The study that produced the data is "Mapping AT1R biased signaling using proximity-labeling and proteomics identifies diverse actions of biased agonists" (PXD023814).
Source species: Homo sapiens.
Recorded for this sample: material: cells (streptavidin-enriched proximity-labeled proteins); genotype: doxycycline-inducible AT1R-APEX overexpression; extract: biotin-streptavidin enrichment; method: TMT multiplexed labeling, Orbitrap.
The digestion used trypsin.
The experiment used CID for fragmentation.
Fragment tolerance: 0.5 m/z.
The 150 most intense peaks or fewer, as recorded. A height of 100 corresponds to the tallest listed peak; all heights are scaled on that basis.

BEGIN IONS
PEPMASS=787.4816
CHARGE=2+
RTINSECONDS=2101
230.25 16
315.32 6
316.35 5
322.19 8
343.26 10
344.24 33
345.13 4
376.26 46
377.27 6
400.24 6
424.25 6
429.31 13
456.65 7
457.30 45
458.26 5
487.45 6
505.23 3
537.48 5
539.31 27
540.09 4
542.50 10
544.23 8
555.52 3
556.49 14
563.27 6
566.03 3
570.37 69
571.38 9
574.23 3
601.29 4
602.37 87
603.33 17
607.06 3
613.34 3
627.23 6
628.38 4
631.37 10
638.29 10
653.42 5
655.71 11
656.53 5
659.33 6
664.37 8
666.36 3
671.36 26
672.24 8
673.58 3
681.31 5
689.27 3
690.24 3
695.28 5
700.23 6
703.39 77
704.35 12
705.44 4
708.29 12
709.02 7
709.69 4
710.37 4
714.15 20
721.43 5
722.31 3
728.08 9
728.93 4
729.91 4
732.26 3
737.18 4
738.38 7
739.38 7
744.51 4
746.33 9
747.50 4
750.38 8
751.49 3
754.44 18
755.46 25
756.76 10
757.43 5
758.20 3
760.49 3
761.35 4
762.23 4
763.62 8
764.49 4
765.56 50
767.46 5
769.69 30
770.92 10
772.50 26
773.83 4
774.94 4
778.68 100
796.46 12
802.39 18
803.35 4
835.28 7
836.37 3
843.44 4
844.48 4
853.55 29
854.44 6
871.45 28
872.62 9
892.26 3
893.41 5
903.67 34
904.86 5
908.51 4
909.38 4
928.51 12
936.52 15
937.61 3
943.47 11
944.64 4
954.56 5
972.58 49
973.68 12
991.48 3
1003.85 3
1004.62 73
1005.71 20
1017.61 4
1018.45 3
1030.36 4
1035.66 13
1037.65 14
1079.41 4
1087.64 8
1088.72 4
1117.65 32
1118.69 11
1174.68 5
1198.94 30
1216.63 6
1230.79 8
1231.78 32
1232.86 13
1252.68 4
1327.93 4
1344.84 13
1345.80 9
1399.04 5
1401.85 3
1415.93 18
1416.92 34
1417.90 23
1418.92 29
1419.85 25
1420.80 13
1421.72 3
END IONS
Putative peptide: (+229.16)-NLITTVTPEK(+229.16)
Confidence in the match: 0.99
Mods: a TMT 6/10/11-plex tag on the N-terminus and a TMT 6/10/11-plex tag on K10
Monoisotopic mass: 1572.9493 Da
Mass error: -0.4 ppm
Cleavages seen: 9 of 9
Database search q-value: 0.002
Source protein: Band 4.1-like protein 3 (EPB41L3, Q9Y2J2)
Protein positions: 463-472
Species: Homo sapiens
Termini: one end was not made by the enzyme
Residues whose order the peaks leave open: none
Ions assigned: 344.24 b1 | 376.26 y1 | 377.27 y1 isotope | 429.31 a2 | 457.30 b2 | 458.26 b2 isotope | 505.23 y2 | 542.50 a3 | 570.37 b3 | 571.38 b3 isotope | 602.37 y3 | 603.33 y3 isotope | 653.42 b4-H2O | 671.36 b4 | 672.24 b4 isotope | 703.39 y4 | 704.35 y4 isotope | 744.51 a5 | 754.44 b5-H2O | 755.46 b5-NH3 | 772.50 b5 | 778.68 prec-H2O^2 | 802.39 y5 | 803.35 y5 isotope | 853.55 b6-H2O | 871.45 b6 | 872.62 b6 isotope | 903.67 y6 | 904.86 y6 isotope | 954.56 b7-H2O | 972.58 b7 | 973.68 b7 isotope | 1004.62 y7 | 1005.71 y7 isotope | 1117.65 y8 | 1118.69 y8 isotope | 1230.79 y9